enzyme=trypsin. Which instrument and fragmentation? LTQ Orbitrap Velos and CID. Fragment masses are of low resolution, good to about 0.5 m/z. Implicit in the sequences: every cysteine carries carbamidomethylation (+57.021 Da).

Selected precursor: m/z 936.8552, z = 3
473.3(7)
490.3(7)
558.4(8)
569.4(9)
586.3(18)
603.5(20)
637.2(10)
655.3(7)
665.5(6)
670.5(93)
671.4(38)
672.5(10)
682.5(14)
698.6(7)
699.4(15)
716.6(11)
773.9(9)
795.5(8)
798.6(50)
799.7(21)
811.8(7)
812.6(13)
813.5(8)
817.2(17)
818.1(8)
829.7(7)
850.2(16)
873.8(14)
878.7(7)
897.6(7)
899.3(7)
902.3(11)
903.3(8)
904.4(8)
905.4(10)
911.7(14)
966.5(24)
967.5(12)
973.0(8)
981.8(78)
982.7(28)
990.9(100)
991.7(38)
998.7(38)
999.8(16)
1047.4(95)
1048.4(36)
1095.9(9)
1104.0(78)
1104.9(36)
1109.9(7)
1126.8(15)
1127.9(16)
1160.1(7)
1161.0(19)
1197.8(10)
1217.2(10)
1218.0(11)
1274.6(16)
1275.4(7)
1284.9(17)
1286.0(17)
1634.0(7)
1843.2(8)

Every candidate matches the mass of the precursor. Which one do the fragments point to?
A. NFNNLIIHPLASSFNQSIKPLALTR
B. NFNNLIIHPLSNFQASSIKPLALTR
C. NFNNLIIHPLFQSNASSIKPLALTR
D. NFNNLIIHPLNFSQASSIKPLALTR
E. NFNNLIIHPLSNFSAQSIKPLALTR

Which one? E, NFNNLIIHPLSNFSAQSIKPLALTR.

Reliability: 99%
Annotation:
m/z 473.3: b4-NH3
m/z 490.3: b4
m/z 586.3: b5-NH3
m/z 603.5: b5
m/z 670.5: y6
m/z 671.4: y6 iso1
m/z 699.4: b6-NH3
m/z 716.6: y13++ or b6
m/z 798.6: y7
m/z 799.7: y7 iso1
m/z 812.6: b7-NH3
m/z 813.5: b7-NH3 iso1
m/z 817.2: y15++
m/z 829.7: b7
m/z 850.2: y23+++
m/z 873.8: y16++
m/z 899.3: y24+++
m/z 911.7: y8
m/z 966.5: b8
m/z 967.5: b8 iso1
m/z 990.9: y18++
m/z 998.7: y9
m/z 999.8: y9 iso1
m/z 1047.4: y19++
m/z 1104.0: y20++
m/z 1126.8: y10
m/z 1160.1: y21++
m/z 1197.8: y11
m/z 1217.2: y22++
m/z 1274.6: y23++
m/z 1284.9: y12
m/z 1843.2: y17